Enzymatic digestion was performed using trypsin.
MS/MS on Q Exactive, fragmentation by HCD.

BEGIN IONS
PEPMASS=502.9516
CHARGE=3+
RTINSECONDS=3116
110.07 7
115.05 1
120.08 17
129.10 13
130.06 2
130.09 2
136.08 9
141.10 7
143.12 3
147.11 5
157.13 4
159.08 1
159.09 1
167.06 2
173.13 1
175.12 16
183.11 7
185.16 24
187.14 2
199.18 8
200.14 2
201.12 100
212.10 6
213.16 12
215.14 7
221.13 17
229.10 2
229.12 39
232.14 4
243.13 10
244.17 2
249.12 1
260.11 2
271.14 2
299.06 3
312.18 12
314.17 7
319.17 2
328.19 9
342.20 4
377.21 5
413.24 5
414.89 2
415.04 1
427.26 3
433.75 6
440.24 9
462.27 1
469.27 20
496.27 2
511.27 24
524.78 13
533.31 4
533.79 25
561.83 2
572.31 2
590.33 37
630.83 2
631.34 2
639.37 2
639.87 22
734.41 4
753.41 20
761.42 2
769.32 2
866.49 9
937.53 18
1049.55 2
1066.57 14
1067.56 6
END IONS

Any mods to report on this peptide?
Yes. Modification(s): a diglycine remnant of ubiquitin on K8.

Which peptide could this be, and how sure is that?
DLVIEALK[GG]AQHR (almost certain, 99%)

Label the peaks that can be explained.
immonium H 110.07
y(1) 175.12
int LV-CO 185.16
a(2) 201.12
int LV 213.16
int IE-CO 215.14
b(2) 229.12
int IE 243.13
y(2) 312.18
int IEA 314.17
b(3) 328.19
int VIE 342.20
y(5)²⁺ 377.21
int VIEA 413.24
int ALK[GG] 427.26
y(6)²⁺ 433.75
y(3) 440.24
y(7)²⁺ 469.27
y(4) 511.27
y(8)-H2O²⁺ 524.78
y(8)²⁺ 533.79
y(9)²⁺ 590.33
y(10)²⁺ 639.87
y(5) 753.41
y(6) 866.49
y(7) 937.53
y(8)-NH3 1049.55
y(8) 1066.57

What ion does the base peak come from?
Assignment for m/z 201.12: a(2), i.e. the first 2 residues (DL), charge 1+, minus CO.

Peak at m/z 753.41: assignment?
m/z 753.41, ion y(5), the last 5 residues (KAQHR), charge 1+.